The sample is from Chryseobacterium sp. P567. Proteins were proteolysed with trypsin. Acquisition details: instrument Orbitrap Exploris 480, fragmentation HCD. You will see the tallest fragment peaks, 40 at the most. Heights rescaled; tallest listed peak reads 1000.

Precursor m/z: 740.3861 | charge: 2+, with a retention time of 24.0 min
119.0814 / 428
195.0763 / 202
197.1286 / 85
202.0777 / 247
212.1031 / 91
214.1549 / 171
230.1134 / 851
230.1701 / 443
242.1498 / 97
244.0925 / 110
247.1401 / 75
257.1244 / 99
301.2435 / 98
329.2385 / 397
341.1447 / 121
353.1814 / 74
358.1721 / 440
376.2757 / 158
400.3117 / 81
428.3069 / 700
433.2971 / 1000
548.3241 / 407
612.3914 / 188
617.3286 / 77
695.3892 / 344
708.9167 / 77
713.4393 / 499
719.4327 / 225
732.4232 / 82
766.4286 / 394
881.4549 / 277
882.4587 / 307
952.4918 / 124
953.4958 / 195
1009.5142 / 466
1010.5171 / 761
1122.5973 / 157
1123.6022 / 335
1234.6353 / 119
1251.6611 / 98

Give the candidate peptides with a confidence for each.
TQQLGADAFDGK[TMT6plex]
Assignment confidence: 99%

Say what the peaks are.
  212.10 b2-18
  214.15 internal QL-28
  230.11 b2
  230.17 whole tag
  242.15 internal QL
  244.09 internal GAD
  257.12 internal QQ
  341.14 b3-17
  358.17 b3
  376.28 y1
  433.30 y2
  548.32 y3
  695.39 y4
  766.43 y5
  881.45 y6
  882.46 y6+i
  952.49 y7
  1009.51 y8
  1122.60 y9